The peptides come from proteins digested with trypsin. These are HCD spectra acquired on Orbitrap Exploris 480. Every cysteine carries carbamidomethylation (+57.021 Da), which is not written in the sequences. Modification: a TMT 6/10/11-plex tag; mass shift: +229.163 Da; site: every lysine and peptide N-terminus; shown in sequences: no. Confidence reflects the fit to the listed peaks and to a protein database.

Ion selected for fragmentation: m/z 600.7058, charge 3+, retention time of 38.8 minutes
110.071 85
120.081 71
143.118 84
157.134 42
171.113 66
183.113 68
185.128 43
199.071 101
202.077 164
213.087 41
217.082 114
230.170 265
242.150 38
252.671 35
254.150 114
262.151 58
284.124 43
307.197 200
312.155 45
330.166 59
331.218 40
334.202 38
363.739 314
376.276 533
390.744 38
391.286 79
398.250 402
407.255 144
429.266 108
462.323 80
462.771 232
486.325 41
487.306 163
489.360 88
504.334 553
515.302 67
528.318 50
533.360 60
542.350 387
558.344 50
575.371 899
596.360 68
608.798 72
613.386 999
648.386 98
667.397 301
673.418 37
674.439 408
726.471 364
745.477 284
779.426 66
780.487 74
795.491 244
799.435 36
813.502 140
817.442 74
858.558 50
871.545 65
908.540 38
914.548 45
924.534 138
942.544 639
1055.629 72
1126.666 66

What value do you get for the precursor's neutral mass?
1799.096 Da, which is the difference m/z − 1.00728 multiplied by 3.

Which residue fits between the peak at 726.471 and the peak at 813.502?
Between the peaks lies a gap of 87.031, matching serine (S), for which the residue mass is 87.032.

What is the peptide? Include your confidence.
AGAIAISELAVAQK [99%]

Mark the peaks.
143.12 = AV-CO internal, 157.13 = AI-CO internal, 171.11 = AV internal, 185.13 = AI internal, 199.07 = SE-H2O internal, 217.08 = SE internal, 230.17 = intact tag, 242.15 = GAI internal, 252.67 = y2++, 312.16 = ISE-H2O internal, 330.17 = ISE internal, 376.28 = y1, 429.27 = b3, 486.33 = y2-H2O, 487.31 = y2-NH3, 504.33 = y2, 542.35 = b4, 558.34 = y3-NH3, 575.37 = y3, 613.39 = b5, 674.44 = y4, 726.47 = b6, 745.48 = y5, 795.49 = b7-H2O, 813.50 = b7, 858.56 = y6, 914.55 = a8, 924.53 = b8-H2O, 942.54 = b8, 1055.63 = b9, 1126.67 = b10

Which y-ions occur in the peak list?
y1, y2, y3, y4, y5 and y6.

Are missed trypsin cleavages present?
It has none.

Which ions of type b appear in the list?
b3, b4, b5, b6, b7, b8, b9 and b10.

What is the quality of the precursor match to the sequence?
The calculated m/z is 600.7047, so the error is +1.9 ppm.